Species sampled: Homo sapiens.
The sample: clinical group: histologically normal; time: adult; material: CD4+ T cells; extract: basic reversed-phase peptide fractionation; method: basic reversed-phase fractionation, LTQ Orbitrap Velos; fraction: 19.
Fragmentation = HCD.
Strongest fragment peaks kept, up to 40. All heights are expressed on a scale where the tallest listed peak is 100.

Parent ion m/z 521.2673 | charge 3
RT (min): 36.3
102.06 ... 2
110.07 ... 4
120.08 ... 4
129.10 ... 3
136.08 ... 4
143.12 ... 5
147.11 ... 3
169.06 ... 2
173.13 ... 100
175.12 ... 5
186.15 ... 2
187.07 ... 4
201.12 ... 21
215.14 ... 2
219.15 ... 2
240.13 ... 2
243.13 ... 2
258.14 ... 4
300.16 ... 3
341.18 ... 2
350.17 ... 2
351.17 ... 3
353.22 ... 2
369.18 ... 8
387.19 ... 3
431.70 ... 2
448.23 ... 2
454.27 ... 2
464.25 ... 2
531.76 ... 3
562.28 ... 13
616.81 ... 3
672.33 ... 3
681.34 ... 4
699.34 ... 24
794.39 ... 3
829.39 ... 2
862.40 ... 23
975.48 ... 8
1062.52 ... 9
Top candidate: SLEGLSLYHNC[Carbamidomethyl]LR
Confidence: 0.99
Also possible: none
Mods: carbamidomethylation on C11; Chemical formula: C67H108N20O21S; Precursor error: +5.2 ppm; Cleavages seen: 10 of 12; Protein: Leucine-rich repeat and calponin homology domain-containing protein 4 (LRCH4, O75427); Residues: 92-104; Precursor neutral mass: 1560.780 Da; Residues whose order the peaks leave open: S1-L2, C11-L12
Peak assignments:
y1 +R 175.12
y3 +C[Carbamidomethyl]L 448.23
y4 +N 562.28
y5 +H 699.34
y5^2+ 350.17
y6 +Y 862.40
y6^2+ 431.70
y7 +L 975.48
y8 +S 1062.52
y8^2+ 531.76
y10^2+ +GL 616.81
y11^2+ +E 681.34
b2 +SL 201.12
b4 +EG 387.19
y11-H2O^2+ 672.33
b4-H2O 369.18
a2 173.13
internal-EG-H2O 169.06
internal-EG 187.07
internal-LE-CO 215.14
internal-GLS-H2O 240.13
internal-LE 243.13
internal-GLS 258.14
internal-LEG 300.16
Imm-E 102.06
Imm-H 110.07
Imm-Y 136.08